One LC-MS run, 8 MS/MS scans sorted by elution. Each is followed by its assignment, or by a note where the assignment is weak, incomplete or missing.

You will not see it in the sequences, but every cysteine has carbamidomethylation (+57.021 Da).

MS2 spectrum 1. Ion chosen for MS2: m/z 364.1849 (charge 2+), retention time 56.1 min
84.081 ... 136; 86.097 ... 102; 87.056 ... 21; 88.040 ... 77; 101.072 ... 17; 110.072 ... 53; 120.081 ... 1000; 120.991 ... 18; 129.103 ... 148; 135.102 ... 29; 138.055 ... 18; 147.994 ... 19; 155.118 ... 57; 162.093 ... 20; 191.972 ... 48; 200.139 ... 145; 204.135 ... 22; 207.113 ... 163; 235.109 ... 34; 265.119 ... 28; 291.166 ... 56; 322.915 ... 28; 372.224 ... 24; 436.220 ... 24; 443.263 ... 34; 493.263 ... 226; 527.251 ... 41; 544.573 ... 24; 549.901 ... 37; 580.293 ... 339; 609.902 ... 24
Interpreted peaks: 84.081 [imm. K-NH3] | 120.081 [imm. F] | 129.103 [y1-H2O] | 204.135 [y2] | 207.113 [a2] | 235.109 [b2] | 291.166 [y3] | 493.263 [y5] | 580.293 [y6]
Proposed sequence: FSTTSGK
Assignment confidence: 45%
Observed mass: 726.355 Da

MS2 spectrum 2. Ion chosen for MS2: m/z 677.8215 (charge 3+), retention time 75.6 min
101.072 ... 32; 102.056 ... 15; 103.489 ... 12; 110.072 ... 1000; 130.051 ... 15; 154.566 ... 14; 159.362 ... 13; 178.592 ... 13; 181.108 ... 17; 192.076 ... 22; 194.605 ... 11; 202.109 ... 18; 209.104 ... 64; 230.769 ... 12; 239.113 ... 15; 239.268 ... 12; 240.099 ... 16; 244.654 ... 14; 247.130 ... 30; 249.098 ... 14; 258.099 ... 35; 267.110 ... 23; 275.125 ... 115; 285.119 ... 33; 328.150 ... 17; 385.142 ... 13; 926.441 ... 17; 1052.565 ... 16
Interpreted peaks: no assignments
Proposed sequence: unknown
Observed mass: 2030.443 Da

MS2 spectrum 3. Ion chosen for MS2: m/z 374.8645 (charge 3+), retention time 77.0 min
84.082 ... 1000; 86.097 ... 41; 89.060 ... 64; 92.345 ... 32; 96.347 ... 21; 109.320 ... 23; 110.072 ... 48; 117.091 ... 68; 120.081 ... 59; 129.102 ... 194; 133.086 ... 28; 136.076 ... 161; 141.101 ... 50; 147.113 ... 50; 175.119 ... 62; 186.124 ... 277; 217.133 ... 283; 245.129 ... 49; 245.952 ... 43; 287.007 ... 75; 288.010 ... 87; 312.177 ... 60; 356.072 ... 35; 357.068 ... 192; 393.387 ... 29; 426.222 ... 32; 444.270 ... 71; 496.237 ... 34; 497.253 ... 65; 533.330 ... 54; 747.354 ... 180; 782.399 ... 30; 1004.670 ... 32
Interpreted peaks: no assignments
Proposed sequence: unassigned
Observed mass: 1121.572 Da

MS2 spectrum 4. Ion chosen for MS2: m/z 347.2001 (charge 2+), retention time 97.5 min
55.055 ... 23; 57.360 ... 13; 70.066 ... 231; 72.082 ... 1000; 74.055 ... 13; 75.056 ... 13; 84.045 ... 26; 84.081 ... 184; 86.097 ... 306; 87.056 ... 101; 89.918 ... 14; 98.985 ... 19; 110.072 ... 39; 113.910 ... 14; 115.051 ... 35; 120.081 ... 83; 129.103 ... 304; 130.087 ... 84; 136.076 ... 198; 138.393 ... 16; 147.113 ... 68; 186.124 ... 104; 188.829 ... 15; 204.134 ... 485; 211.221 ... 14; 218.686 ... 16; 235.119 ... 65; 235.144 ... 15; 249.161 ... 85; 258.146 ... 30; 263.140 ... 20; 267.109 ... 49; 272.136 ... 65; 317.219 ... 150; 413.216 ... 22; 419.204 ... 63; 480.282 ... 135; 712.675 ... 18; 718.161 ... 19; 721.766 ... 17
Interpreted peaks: 72.082 [imm. V] | 84.081 [imm. K-NH3] | 86.097 [imm. L/I] | 87.056 [a2] | 115.051 [b2] | 129.103 [y1-H2O] | 130.087 [y1-NH3] | 136.076 [imm. Y] | 147.113 [y1] | 186.124 [a3] | 204.134 [y2] | 235.144 [int(VY-CO)] | 263.140 [int(VY)] | 317.219 [y3] | 480.282 [y4]
Proposed sequence: GGVYIGK
Assignment confidence: 85%
Modifications: none
Monoisotopic mass: 692.3857 Da
Precursor error: -0.1 ppm
Bonds covered: 5 of 6
Source protein: Enolase (eno, A0A1Q9JAV0)
Protein positions: 414-420
Observed mass: 692.386 Da

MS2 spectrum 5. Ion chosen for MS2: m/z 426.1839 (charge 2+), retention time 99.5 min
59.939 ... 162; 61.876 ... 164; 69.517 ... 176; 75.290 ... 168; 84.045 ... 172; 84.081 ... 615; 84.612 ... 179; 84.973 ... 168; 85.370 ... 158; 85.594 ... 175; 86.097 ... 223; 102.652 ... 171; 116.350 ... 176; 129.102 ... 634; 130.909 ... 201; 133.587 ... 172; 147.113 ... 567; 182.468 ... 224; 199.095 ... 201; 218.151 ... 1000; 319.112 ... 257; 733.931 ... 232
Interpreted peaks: no assignments
Proposed sequence: no reliable match
Observed mass: 850.353 Da

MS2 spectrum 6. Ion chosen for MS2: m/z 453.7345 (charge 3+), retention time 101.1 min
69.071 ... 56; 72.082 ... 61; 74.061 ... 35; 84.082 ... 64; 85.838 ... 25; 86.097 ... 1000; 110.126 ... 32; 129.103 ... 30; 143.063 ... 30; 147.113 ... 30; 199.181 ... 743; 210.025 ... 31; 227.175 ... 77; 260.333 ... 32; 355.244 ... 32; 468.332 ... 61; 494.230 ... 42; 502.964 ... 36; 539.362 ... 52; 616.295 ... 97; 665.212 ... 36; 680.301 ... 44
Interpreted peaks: no assignments
Proposed sequence: not identified
Observed mass: 1358.182 Da

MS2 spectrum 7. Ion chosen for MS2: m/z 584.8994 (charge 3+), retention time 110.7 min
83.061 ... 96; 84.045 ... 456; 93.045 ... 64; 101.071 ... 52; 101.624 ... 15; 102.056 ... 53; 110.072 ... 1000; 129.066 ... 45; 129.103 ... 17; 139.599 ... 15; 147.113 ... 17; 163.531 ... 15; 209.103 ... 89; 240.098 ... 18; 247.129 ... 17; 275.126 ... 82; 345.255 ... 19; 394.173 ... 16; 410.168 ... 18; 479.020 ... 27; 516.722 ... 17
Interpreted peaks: no assignments
Proposed sequence: none found
Observed mass: 1751.676 Da

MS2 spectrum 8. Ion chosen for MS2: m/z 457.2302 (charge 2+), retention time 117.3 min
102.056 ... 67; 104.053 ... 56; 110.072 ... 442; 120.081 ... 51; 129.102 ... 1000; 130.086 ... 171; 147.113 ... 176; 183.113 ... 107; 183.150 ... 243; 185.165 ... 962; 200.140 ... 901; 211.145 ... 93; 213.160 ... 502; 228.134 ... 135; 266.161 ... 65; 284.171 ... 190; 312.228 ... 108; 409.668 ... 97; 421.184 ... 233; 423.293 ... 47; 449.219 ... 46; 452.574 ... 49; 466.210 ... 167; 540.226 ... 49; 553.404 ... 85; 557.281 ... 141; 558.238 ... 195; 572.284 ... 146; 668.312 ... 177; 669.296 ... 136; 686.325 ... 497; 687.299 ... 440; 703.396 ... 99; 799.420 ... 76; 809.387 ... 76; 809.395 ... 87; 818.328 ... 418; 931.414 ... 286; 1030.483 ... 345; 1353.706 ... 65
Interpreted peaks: 102.056 [imm. E] | 110.072 [imm. H] | 129.102 [y1-H2O] | 130.086 [y1-NH3] | 147.113 [y1] | 200.140 [a2] | 228.134 [b2] | 266.161 [y2-H2O] | 284.171 [y2] | 557.281 [y4] | 668.312 [y5-H2O] | 669.296 [y5-NH3] | 686.325 [y5]
Proposed sequence: NLESWHK
Assignment confidence: 95%
Modifications: none
Monoisotopic mass: 912.4454 Da
Precursor error: +0.5 ppm
Bonds covered: 4 of 6
Source protein: 5'-nucleotidase SurE (surE, A0AAE7P4F1)
Protein positions: 257-263
Observed mass: 912.446 Da

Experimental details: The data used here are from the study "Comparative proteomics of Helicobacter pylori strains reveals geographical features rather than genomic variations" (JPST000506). Sample conditions: organism: Helicobacter pylori. The proteins underwent trypsin digestion.